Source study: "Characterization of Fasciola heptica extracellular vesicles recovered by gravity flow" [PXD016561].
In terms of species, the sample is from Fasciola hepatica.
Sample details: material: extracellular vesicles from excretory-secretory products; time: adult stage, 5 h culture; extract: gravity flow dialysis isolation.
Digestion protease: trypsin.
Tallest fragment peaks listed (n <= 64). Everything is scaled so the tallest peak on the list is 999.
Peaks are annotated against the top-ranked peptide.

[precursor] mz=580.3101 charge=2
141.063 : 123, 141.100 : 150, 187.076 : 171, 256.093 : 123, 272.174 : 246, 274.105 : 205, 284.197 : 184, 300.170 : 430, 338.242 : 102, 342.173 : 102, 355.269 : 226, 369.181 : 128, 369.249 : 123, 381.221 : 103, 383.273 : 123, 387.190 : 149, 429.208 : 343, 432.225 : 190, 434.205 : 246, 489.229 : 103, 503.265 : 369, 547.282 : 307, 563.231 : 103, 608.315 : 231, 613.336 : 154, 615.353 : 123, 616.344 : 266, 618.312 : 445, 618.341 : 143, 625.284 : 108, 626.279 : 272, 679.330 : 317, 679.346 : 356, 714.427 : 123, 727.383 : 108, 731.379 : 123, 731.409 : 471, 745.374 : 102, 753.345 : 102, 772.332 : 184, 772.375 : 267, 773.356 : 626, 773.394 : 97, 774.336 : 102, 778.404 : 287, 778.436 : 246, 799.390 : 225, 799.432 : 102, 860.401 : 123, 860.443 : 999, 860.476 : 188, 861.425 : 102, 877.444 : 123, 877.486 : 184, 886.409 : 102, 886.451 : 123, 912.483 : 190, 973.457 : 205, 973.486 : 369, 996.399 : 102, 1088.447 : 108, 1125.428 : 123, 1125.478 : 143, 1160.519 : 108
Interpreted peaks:
a2: 272.174
b2: 300.170
b3: 429.208
y4: 434.205
y5: 547.282
b5: 613.336
y6: 618.312
y7: 731.409
y8: 860.443
Leading candidate: LWEIALSGDR
Confidence: confident, 99%
Lower-ranked matches: n/a
Modifications: none
Calculated monoisotopic mass: 1158.6033 Da
Bonds covered: 5 of 9
Taxon: Fasciola hepatica
Residues whose order the peaks leave open: L1-W2, S7-R10